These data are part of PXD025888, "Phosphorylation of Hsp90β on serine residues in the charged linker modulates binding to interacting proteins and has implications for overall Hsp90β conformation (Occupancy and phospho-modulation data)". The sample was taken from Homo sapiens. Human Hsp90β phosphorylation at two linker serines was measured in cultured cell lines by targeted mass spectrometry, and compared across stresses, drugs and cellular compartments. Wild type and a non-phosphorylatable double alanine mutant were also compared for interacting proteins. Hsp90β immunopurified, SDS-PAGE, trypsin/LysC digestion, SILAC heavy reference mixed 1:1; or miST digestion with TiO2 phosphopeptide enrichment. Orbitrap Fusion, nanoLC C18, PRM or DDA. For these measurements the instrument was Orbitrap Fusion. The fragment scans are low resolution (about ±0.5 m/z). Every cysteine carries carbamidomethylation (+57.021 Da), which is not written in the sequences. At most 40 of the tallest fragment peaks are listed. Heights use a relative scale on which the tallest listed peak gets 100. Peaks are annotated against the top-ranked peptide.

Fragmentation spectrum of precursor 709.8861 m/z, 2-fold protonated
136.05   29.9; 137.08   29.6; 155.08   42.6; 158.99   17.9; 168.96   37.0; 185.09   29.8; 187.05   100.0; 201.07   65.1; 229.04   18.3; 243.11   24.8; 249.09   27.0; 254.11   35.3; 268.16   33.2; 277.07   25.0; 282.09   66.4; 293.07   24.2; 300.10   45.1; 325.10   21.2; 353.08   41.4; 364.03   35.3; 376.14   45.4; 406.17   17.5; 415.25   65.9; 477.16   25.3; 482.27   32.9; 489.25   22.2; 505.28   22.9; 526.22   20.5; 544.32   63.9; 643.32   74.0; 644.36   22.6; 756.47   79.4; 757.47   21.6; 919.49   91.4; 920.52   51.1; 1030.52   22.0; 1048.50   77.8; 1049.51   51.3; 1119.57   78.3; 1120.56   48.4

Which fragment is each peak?
ion	m/z
b2	187.05
y7	919.49
y6	756.47
y9	1119.57
y8	1048.50
y5	643.32
b3-18	282.09
y3	415.25
y4	544.32
y8 13C	1049.51
y7 13C	920.52
y9 13C	1120.56
b3	300.10
y1	155.08
b4-18	353.08
b2-18	168.96
y2	268.16
b5-18	482.27
immonium Y	136.05
y5 13C	644.36
y8-18	1030.52
y6 13C	757.47
y4-18	526.22
a2	158.99

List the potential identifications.
EGLAEYIVEFLK(+8.01) [0.99]